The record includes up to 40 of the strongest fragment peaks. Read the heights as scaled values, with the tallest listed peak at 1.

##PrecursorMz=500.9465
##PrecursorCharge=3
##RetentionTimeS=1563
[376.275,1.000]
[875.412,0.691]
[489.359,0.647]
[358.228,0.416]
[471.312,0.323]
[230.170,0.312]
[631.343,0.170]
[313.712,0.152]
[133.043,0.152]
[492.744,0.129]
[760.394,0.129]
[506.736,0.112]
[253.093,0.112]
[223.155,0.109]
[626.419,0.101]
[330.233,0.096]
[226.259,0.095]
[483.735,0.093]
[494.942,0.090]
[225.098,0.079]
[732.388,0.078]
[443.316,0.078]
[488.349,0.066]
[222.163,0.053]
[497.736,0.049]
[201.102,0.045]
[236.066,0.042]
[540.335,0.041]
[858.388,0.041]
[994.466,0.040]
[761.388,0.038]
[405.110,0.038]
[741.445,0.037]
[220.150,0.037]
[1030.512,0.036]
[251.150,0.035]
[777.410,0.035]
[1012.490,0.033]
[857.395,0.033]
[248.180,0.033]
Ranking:
* [+229.1629]-QIC[+57.0215]EDHIK[+229.1629] (confident)
Chemical formula: C59[13C]8H111N15[15N]2O19S
Cleavages seen: 7 of 7
Taxon: Homo sapiens
Order not shown by the fragments: none
Peaks accounted for: 376.275 y1; 489.359 y2; 626.419 y3; 313.712 y3(2+); 741.445 y4; 1030.512 y6; 358.228 b1; 471.312 b2; 631.343 b3; 875.412 b5; 506.736 b6(2+); 857.395 b5-18; 858.388 b5-17; 994.466 b6-18; 497.736 b6-18(2+); 330.233 a1; 443.316 a2; 494.942 p-18(3+); 223.155 int. HI-28; 225.098 int. DH-28; 251.150 int. HI; 253.093 int. DH; 405.110 int. C[+57.0215]ED; 133.043 imm(C(cam)); 230.170 cleaved tag

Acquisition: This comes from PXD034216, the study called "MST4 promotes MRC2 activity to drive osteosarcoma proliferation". This one is from Homo sapiens. Sample details: strain: SaOS-2; material: osteosarcoma cells; tmt mix: MST4 overexpression and empty vector control, three replicates each. Proteins were proteolysed with trypsin. Data were collected with HCD fragmentation on Orbitrap Fusion.